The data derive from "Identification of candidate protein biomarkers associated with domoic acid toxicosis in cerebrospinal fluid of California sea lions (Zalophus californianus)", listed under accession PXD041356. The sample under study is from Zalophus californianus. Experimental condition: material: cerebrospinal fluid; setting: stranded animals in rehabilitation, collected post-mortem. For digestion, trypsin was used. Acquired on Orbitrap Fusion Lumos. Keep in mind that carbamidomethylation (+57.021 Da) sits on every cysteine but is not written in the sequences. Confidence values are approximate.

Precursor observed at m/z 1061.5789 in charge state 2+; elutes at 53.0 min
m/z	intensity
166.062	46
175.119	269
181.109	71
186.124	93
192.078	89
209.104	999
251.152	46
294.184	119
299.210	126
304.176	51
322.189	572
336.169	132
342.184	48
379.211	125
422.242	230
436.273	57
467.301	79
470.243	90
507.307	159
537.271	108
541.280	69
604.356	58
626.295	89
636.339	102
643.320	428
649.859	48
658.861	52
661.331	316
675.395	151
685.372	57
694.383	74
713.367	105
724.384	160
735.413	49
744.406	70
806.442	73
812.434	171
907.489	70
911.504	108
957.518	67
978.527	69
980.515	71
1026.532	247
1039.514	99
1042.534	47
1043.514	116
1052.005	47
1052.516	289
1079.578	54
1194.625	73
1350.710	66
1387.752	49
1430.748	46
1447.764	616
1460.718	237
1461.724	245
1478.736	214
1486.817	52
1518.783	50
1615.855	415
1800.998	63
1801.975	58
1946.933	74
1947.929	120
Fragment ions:
294.184 y2
422.242 y4
537.271 y5
636.339 y6
735.413 y7
806.442 y8
907.489 y9
978.527 y10
1350.710 y13
1447.764 y14
724.384 y14++
1518.783 y15
1615.855 y16
1800.998 y18
957.518 y19++
209.104 b2
322.189 b3
379.211 b4
507.307 b5
604.356 b6
675.395 b7
658.861 b13++
1387.752 b14
694.383 b14++
1486.817 b15
1430.748 y14-NH3
304.176 b3-H2O
649.859 b13-H2O++
685.372 b14-H2O++
181.109 a2
186.124 internal-GK
251.152 internal-HI
299.210 internal-IGK
342.184 internal-PPF
470.243 internal-PPFQ
541.280 internal-PPFQA
Interpretation: AHIGKPAPPFQATAVVDGAFK (99%)
Elemental formula: C99H152N26O26; Theoretical neutral mass: 2121.1371 Da; Precursor mass error: +2.9 ppm; Share of listed intensity explained: 57%; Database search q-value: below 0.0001; Species: Zalophus californianus; Observed mass: 2121.143 Da; Residues whose order the peaks leave open: A1-H2, P9-Q11, G18-A19, F20-K21
Probably co-isolated: RGTGGVDTAAVGGVFDVSNADR [z=2] - y1 175.119, b7 643.320, y6 661.331, b12 1042.534, b16 1460.718, y15 1478.736, b21 1946.933